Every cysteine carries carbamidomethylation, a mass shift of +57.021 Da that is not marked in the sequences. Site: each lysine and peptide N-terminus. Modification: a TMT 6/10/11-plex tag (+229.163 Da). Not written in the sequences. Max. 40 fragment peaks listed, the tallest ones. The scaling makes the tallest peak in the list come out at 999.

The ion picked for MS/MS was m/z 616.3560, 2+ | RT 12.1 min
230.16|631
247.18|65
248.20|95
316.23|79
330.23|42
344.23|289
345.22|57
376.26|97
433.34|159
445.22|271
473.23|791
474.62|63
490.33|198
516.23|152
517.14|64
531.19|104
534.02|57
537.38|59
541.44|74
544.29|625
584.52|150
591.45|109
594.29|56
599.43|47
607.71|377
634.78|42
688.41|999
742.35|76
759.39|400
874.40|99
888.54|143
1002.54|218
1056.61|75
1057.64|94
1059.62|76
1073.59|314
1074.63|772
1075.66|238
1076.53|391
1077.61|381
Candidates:
  NEAPTGGK (confidence 0.99)
Elemental formula: C47[13C]8H92N12[15N]2O17
Error: +0.0 ppm
Backbone bonds with an ion: 7 of 7
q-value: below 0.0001
Source protein: Choline transporter-like protein 4 (Slc44a4, Q91VA1)
Taxon: Mus musculus
Neutral mass: 1230.697 Da
Order taken from the database: none
What each peak is:
688.41 y5
473.23 b2
544.29 b3
759.39 y6
607.71 precursor-H2O 2+
344.23 b1
445.22 a2
490.33 y3
433.34 y2
516.23 a3
888.54 y7
591.45 y4
376.26 y1
316.23 a1
742.35 b5

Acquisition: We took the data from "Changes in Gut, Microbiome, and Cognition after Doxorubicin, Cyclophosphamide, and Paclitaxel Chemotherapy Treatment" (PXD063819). The origin of the sample is Mus musculus. Cleavage enzyme: trypsin. Run on Orbitrap Eclipse. Low-resolution MS/MS; allow 0.5 m/z on fragment masses.